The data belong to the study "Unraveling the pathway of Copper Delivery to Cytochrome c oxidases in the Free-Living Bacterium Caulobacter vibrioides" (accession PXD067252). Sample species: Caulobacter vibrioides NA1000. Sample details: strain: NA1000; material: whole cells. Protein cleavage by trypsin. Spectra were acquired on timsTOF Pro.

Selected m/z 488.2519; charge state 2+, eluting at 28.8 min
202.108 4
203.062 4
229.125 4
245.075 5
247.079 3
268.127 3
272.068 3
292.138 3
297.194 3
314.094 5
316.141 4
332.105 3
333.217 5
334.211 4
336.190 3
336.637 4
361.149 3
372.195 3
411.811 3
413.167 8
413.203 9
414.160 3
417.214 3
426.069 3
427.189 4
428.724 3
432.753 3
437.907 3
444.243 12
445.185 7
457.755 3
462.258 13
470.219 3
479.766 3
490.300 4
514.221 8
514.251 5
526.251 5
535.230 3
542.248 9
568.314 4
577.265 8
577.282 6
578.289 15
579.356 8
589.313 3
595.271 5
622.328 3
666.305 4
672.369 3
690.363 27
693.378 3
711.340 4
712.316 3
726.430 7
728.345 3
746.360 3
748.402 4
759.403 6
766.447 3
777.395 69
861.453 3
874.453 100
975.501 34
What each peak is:
- internal DE, 245.075
- b_3-H2O, 268.127
- y_3, 333.217
- internal PSID, 413.203
- y_8-H2O++, 428.724
- y_4-H2O, 444.243
- y_4, 462.258
- b_5, 514.251
- internal PSIDE, 542.248
- y_5, 577.282
- y_6-H2O, 672.369
- y_6, 690.363
- b_7-H2O, 712.316
- y_7-H2O, 759.403
- y_7, 777.395
- y_8, 874.453
- p, 975.501
Candidate peptides: {"TPSIDESVK": 0.99}
Elemental formula: C41H70N10O17; Matched intensity: 61%; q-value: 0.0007; Organism: Caulobacter vibrioides; Termini: one end was not made by the enzyme